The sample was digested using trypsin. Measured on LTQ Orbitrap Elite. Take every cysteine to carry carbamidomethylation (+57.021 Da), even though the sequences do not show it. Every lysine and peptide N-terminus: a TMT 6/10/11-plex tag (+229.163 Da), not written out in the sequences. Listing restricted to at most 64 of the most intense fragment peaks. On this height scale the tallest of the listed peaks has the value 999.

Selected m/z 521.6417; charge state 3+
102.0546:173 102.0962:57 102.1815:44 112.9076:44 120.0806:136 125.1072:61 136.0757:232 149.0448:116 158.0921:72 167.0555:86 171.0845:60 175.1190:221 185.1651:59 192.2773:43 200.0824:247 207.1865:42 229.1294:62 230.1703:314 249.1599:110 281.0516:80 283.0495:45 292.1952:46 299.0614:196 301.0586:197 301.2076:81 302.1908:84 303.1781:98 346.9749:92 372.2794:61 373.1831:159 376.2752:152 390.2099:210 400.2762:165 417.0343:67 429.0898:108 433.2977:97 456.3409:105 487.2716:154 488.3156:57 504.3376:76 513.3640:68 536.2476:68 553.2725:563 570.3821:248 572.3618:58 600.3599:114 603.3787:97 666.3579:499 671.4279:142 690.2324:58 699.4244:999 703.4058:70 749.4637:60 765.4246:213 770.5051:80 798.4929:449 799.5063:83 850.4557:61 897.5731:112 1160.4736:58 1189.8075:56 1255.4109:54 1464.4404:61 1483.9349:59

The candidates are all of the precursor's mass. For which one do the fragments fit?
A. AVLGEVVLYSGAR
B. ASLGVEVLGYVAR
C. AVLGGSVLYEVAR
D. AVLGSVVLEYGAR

Selected: A, AVLGEVVLYSGAR. Matches (b and y ions) = 12 for A, 2 for B, 5 for C and 6 for D.

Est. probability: 99%
What each peak is: 175.1190 y1 | 303.1781 y3 | 390.2099 y4 | 553.2725 y5 | 666.3579 y6 | 765.4246 y7 | 301.2076 b1 | 400.2762 b2 | 513.3640 b3 | 570.3821 b4 | 699.4244 b5 | 798.4929 b6 | 158.0921 y1-17 | 229.1294 y2-17 | 373.1831 y4-17 | 536.2476 y5-17 | 372.2794 a2 | 671.4279 a5 | 102.0546 imm. E | 136.0757 imm. Y | 230.1703 cleaved tag